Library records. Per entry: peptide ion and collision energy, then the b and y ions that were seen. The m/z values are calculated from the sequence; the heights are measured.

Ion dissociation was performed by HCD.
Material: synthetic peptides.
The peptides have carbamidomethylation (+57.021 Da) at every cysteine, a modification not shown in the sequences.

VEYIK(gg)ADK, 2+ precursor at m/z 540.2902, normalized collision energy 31
m/z 147.113, intensità 100 <y1>
m/z 229.118, intensità 589 <b2>
m/z 262.140, intensità 80 <y2>
m/z 333.177, intensità 150 <y3>
m/z 392.182, intensità 130 <b3>
m/z 426.235, intensità 90 <y6^2+>
m/z 575.315, intensità 549 <y4>
m/z 688.399, intensità 330 <y5>
m/z 851.462, intensità 999 <y6>
m/z 980.505, intensità 310 <y7>

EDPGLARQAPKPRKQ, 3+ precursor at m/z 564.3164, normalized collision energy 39
m/z 147.076, intensità 40 <y1>
m/z 245.077, intensità 90 <b2>
m/z 264.666, intensità 30 <y4^2+>
m/z 275.171, intensità 50 <y2>
m/z 377.240, intensità 60 <y6^2+>
m/z 412.759, intensità 20 <y7^2+>
m/z 431.272, intensità 10 <y3>
m/z 528.325, intensità 609 <y4>
m/z 554.839, intensità 30 <y9^2+>
m/z 590.357, intensità 230 <y10^2+>
m/z 646.899, intensità 180 <y11^2+>
m/z 656.420, intensità 70 <y5>
m/z 675.410, intensità 949 <y12^2+>
m/z 723.936, intensità 999 <y13^2+>
m/z 753.473, intensità 300 <y6>
m/z 781.450, intensità 20 <y14^2+>
m/z 824.510, intensità 50 <y7>
m/z 952.569, intensità 40 <y8>

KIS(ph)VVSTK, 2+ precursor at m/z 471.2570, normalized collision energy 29
m/z 147.113, intensità 999 <y1>
m/z 242.186, intensità 536 <b2>
m/z 248.160, intensità 414 <y2>
m/z 335.193, intensità 829 <y3>
m/z 434.261, intensità 341 <y4>
m/z 533.329, intensità 341 <y5>
m/z 607.321, intensità 171 <b5>
m/z 700.328, intensità 585 <y6>
m/z 813.412, intensità 122 <y7>